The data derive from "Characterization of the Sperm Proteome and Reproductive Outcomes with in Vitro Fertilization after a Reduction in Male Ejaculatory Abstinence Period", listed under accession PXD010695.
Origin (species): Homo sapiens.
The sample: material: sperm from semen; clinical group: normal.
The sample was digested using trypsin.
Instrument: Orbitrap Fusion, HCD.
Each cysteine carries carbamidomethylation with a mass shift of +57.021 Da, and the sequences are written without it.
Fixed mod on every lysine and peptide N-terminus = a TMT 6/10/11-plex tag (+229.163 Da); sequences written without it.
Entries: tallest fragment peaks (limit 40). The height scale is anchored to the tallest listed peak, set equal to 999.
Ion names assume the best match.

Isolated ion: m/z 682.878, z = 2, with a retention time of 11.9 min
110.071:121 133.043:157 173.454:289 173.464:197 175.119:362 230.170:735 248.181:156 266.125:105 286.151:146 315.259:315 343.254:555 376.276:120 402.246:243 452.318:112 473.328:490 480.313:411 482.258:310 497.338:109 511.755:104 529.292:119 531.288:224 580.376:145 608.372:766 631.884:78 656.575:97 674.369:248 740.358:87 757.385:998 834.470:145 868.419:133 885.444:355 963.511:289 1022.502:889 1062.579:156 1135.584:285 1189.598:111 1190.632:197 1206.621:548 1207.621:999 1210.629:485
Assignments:
| m/z | ion |
|---|---|
| 757.385 | y6 |
| 1022.502 | y8 |
| 608.372 | b3 |
| 230.170 | intact tag |
| 343.254 | b1 |
| 480.313 | b2 |
| 175.119 | y1 |
| 885.444 | y7 |
| 315.259 | a1 |
| 482.258 | b6++ |
| 963.511 | b6 |
| 674.369 | precursor-NH3++ |
| 402.246 | y3 |
| 531.288 | y4 |
| 1190.632 | b8 |
| 1062.579 | b7 |
| 286.151 | y2-NH3 |
| 580.376 | a3 |
| 834.470 | b5 |
| 868.419 | y7-NH3 |
| 110.071 | imm(H) |
| 452.318 | a2 |
| 266.125 | int(HQ) |
| 511.755 | y8++ |
| 740.358 | y6-NH3 |
Peptide matches:
1. LHQPEEVQR (prob. 99%)
PTMs: only the fixed ones
Bond coverage: 7 of 8
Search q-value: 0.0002
Protein match: Nucleoside diphosphate phosphatase ENTPD5 (ENTPD5, O75356)
Taxon: Homo sapiens
Neutral mass: 1363.741 Da